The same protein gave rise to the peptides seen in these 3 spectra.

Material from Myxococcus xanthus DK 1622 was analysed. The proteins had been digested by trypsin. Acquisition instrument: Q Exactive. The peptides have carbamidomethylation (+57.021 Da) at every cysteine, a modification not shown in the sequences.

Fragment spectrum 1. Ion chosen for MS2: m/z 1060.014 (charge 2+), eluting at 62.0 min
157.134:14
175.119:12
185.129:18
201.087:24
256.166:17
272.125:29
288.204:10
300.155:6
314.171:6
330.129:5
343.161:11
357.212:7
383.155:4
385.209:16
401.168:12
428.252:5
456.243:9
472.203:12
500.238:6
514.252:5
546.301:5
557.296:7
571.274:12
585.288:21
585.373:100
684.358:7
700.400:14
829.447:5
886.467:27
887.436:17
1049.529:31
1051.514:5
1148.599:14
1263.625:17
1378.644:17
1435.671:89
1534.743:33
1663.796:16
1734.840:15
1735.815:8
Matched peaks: a2 (157.134) | y1 (175.119) | b2 (185.129) | AE internal (201.087) | b3 (256.166) | AEA internal (272.125) | y2 (288.204) | AEV internal (300.155) | IAE internal (314.171) | EAE internal (330.129) | a4 (357.212) | b4 (385.209) | AEAE internal (401.168) | a5 (428.252) | b5 (456.243) | a6 (557.296) | b6 (585.288) | y5 (585.373) | b7 (684.358) | y6 (700.400) | y7 (829.447) | y8 (886.467) | y9 (1049.529) | y10 (1148.599) | y11 (1263.625) | y12 (1378.644) | y13 (1435.671) | y14 (1534.743) | y15 (1663.796)
Top hit: AIAEAEVGDDVYGEDPTVLR [99%]

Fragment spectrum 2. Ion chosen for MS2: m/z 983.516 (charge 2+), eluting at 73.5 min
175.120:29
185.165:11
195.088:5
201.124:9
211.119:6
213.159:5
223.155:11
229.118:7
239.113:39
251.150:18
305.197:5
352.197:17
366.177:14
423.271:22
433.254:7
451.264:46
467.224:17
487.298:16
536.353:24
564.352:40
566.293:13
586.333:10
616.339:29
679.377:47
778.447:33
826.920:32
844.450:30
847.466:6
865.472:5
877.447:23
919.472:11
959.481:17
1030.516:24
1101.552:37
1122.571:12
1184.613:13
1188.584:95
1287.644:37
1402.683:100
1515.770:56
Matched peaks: y1 (175.120) | a2 (185.165) | VT internal (201.124) | TH-CO internal (211.119) | b2 (213.159) | HL-CO internal (223.155) | LD internal (229.118) | TH internal (239.113) | HL internal (251.150) | THL internal (352.197) | HLD internal (366.177) | a4 (423.271) | b4-H2O (433.254) | b4 (451.264) | THLD internal (467.224) | y4 (487.298) | a5 (536.353) | b5 (564.352) | y5 (616.339) | b6 (679.377) | b7 (778.447) | y15²⁺ (826.920) | y7 (844.450) | b8-H2O (847.466) | b8 (865.472) | y16²⁺ (877.447) | y8 (959.481) | y9 (1030.516) | y10 (1101.552) | b11 (1122.571) | y11 (1188.584) | y12 (1287.644) | y13 (1402.683) | y14 (1515.770)
Top hit: LVTHLDVSAADIDEALQR [99%]

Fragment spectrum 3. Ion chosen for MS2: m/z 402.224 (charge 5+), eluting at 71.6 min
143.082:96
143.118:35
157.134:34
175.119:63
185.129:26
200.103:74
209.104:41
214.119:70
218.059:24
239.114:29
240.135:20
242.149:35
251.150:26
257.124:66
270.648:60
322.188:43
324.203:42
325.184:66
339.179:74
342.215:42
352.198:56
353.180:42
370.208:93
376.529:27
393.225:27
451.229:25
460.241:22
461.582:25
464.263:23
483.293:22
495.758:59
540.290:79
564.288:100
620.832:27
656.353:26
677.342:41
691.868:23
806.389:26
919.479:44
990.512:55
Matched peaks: AA internal (143.082) | LA-CO internal (157.134) | y1 (175.119) | LA internal (185.129) | b2 (200.103) | HA internal (209.104) | AAA internal (214.119) | b3-H2O (239.114) | AGI internal (242.149) | LH internal (251.150) | b3 (257.124) | y4²⁺ (270.648) | ALH internal (322.188) | y5²⁺ (339.179) | a4 (342.215) | b4-H2O (352.198) | b4-NH3 (353.180) | b4 (370.208) | y9³⁺ (376.529) | AALH internal (393.225) | HALE internal (451.229) | y7²⁺ (460.241) | y12³⁺ (461.582) | b5 (483.293) | y8²⁺ (495.758) | y4 (540.290) | y9²⁺ (564.288) | y10²⁺ (620.832) | y11²⁺ (656.353) | y5 (677.342) | y12²⁺ (691.868) | y6 (806.389) | y7 (919.479) | y8 (990.512)
Top hit: QAGILAAAALHALEHHVER [99%]

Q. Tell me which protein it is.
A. L-allo-threonine aldolase (MXAN_1432, Q1DCD4).

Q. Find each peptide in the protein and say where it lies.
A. AIAEAEVGDDVYGEDPTVLR (21-40), QAGILAAAALHALEHHVER (234-252), LVTHLDVSAADIDEALQR (318-335).

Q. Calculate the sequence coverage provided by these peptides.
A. The peptides cover 57 of the 341 residues, i.e. 17%.